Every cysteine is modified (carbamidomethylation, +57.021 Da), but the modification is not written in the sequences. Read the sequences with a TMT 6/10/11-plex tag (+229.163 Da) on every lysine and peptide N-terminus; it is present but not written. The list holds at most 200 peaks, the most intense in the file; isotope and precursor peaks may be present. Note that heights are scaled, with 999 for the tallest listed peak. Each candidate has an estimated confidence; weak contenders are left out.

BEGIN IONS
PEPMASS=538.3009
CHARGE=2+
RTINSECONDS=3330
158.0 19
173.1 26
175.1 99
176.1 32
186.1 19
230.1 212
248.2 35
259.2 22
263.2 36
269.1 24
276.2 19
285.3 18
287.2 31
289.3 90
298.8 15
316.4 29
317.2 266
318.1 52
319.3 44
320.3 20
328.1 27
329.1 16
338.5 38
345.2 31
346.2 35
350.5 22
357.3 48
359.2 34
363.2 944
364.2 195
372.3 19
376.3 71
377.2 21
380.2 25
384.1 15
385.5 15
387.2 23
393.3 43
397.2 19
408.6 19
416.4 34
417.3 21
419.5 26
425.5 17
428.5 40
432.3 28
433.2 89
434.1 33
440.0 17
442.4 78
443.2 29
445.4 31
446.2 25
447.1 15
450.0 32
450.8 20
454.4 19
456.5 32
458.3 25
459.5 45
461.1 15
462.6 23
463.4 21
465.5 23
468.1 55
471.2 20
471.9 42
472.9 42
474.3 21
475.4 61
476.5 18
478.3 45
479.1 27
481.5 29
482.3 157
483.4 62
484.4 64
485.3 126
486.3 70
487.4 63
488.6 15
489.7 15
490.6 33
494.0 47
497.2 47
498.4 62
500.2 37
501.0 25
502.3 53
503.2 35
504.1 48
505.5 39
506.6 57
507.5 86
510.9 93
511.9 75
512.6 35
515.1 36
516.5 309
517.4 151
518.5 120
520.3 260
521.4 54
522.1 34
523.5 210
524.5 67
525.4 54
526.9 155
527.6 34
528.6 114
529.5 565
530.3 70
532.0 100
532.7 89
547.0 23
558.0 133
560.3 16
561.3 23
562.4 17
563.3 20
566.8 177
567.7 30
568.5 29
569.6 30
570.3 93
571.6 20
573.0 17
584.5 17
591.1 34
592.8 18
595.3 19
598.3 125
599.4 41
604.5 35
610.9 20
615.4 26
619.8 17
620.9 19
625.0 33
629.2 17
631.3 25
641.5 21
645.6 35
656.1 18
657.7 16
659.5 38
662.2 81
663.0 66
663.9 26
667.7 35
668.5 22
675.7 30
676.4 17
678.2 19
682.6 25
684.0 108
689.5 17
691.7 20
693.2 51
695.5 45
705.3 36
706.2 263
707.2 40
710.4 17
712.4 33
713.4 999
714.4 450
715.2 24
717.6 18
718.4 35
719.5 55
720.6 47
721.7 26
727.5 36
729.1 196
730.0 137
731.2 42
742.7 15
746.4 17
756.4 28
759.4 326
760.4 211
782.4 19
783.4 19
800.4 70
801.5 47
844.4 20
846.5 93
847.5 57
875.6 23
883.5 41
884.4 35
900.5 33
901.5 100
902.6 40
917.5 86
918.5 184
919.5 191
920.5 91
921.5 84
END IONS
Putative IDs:
1. SPAIDSTR 99%
Modifications: only the fixed ones | Theoretical neutral mass: 1074.5872 Da | Error: +0.0 ppm | Matched intensity: 33% | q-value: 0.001 | Source protein: RB1-inducible coiled-coil protein 1 (RB1CC1, Q8TDY2) | Protein positions: 1274-1281 | Protein's organism: Homo sapiens | Residues the ladder does not order: P2-A3
Fragment assignments: 713.4 -> b5 | 363.2 -> y3 | 529.5 -> p-H2O++ | 714.4 -> b5 isotope | 759.4 -> y7 | 317.2 -> b1 | 364.2 -> y3 isotope | 485.3 -> b3 | 598.3 -> b4 | 901.5 -> b7 | 175.1 -> y1 | 289.3 -> a1 | 800.4 -> b6 | 801.5 -> b6 isotope | 599.4 -> b4 isotope | 883.5 -> b7-H2O | 902.6 -> b7 isotope

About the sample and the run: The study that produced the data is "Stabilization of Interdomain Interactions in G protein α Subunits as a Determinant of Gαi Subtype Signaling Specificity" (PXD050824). This one is from Homo sapiens. Enzyme used for proteolysis: trypsin. Run on Orbitrap Fusion, fragmented with CID. Fragment tolerance: 0.5 m/z.